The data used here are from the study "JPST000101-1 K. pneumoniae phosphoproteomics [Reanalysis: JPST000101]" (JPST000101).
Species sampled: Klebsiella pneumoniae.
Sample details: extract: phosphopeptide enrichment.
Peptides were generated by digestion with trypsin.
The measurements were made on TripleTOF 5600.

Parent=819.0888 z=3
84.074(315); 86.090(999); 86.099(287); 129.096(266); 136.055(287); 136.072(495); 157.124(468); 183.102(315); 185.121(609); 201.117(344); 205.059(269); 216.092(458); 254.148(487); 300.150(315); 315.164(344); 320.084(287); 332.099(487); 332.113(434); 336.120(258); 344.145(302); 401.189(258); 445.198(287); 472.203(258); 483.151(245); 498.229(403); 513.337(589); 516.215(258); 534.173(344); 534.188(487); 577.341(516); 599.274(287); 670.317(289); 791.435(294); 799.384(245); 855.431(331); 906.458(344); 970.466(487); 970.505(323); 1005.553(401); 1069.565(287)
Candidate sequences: {"AITDDIATLSAVSQVDYDGM[+15.9949]ILK": "60%", "none of these": "40%"}
Precursor neutral mass: 2454.245 Da
Marked peaks: 86.099 is imm L/I; 513.337 is y5-CH4SO; 577.341 is y5; 791.435 is y7-CH4SO; 855.431 is y7; 906.458 is y8-CH4SO; 970.466 is y8; 970.505 is y18²⁺